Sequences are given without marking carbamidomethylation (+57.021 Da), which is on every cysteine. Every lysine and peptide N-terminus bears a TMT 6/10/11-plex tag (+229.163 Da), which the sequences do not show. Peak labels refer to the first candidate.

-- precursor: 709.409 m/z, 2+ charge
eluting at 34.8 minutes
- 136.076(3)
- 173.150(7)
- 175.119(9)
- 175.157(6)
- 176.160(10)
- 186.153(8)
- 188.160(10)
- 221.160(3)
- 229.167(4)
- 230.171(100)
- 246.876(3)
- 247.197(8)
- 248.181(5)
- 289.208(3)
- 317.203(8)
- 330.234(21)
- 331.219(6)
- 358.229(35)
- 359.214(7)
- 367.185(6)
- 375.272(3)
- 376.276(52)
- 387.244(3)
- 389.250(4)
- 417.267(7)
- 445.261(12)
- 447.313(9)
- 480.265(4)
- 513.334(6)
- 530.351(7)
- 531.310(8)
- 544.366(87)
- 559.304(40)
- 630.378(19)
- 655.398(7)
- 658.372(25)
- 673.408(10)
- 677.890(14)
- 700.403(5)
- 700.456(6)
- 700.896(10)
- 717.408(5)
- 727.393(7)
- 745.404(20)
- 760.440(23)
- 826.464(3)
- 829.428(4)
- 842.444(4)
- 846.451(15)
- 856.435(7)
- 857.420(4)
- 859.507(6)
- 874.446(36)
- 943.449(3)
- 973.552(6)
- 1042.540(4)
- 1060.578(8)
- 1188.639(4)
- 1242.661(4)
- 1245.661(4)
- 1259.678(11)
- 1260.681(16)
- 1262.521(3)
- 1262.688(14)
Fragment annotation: 376.276 (y1 +K), 447.313 (y2 +A), 544.366 (y3 +P), 673.408 (y4 +E), 760.440 (y5 +S), 859.507 (y6 +V), 973.552 (y7 +N), 1060.578 (y8 +S), 358.229 (b1 +Q), 445.261 (b2 +S), 559.304 (b3 +N), 658.372 (b4 +V), 745.404 (b5 +S), 874.446 (b6 +E), 1042.540 (b8 +PA), 655.398 (y4-H2O), 727.393 (b5-H2O), 856.435 (b6-H2O), 857.420 (b6-NH3), 330.234 (a1), 417.267 (a2), 531.310 (a3), 630.378 (a4), 717.408 (a5), 846.451 (a6), 700.403 (precursor-H2O++), 700.896 (precursor-NH3++), 230.171 (whole tag)
Likeliest peptide: QSNVSEPAK 99%
PTMs: only the fixed ones; Elemental formula: C55[13C]8H106N14[15N]2O20; Explained intensity: 73%; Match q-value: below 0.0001; Measured neutral mass: 1416.803 Da

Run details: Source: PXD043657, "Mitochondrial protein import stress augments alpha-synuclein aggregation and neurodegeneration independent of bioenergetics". The sample was prepared from Mus musculus. The sample: material: spinal cord, Triton X-100 insoluble fraction; extract: 0.5% Triton X-100 insoluble fraction. The sample was digested using trypsin. MS/MS acquired on Orbitrap Fusion Lumos.